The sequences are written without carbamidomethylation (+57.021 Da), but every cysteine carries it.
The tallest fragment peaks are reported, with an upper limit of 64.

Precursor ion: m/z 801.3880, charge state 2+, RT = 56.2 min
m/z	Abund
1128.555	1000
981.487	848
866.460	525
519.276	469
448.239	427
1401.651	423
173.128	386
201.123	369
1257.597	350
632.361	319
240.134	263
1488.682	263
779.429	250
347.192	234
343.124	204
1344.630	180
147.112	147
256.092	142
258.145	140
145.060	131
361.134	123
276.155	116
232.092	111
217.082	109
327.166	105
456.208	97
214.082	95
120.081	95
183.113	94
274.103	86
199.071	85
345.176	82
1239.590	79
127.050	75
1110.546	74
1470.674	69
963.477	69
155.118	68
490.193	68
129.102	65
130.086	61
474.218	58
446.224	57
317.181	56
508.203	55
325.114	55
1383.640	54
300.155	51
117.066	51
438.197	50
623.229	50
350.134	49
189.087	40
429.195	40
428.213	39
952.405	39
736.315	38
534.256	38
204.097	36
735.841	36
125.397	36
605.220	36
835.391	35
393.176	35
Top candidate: LSGSEFDSFLATAEK
Probability: 99%
Mods: none | Molecular formula: C71H108N16O26 | Calculated monoisotopic mass: 1600.7621 Da | Error: -0.4 ppm | Backbone bonds with an ion: 14 of 14 | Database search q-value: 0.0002 | Observed mass: 1600.761 Da | Order not shown by the fragments: none
Peak assignments:
1128.555 y10
981.487 y9
866.460 y8
519.276 y5
448.239 y4
1401.651 y13
173.128 a2
201.123 b2
1257.597 y11
632.361 y6
240.134 b3-H2O
1488.682 y14
779.429 y7
347.192 y3
1344.630 y12
147.112 y1
256.092 internal GSE-H2O
258.145 b3
145.060 internal SG
361.134 internal SGSE
276.155 y2
232.092 internal SGS
217.082 internal SE
327.166 b4-H2O
456.208 b5-H2O
214.082 internal SGS-H2O
120.081 immonium F
183.113 b2-H2O
274.103 internal GSE
199.071 internal SE-H2O
345.176 b4
1239.590 y11-H2O
127.050 internal SG-H2O
1110.546 y10-H2O
1470.674 y14-H2O
963.477 y9-H2O
129.102 y1-H2O
130.086 y1-NH3
474.218 b5
446.224 a5
317.181 a4
1383.640 y13-H2O
117.066 internal SG-CO
350.134 internal FDS
189.087 internal SE-CO
952.405 b9-H2O
736.315 b7
735.841 y14-H2O++

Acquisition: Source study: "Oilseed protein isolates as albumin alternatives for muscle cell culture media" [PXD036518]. Peptides were generated by digestion with trypsin. The instrument was Orbitrap Exploris 480, and the fragmentation method was HCD.